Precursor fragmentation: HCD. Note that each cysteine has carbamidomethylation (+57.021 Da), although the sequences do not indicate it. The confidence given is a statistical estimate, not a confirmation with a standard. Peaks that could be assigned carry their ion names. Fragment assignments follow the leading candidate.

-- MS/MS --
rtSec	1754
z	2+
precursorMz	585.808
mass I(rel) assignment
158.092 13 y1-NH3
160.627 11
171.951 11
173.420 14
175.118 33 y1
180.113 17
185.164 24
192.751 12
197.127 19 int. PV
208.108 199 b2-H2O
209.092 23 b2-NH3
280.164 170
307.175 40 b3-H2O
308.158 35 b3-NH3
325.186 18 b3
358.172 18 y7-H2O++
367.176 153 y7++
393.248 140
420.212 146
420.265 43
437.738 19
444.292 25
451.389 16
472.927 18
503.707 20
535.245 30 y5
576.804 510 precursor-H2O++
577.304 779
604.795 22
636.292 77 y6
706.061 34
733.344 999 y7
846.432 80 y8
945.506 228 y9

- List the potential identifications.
  - QPVLPTDSASR | almost certain

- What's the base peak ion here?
  The peak at m/z 733.344 belongs to y7, i.e. the last 7 residues (PTDSASR), charge 1+.

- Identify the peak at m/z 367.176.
  The identity of the m/z 367.176 peak is y7++: the last 7 residues (PTDSASR), charge 2+.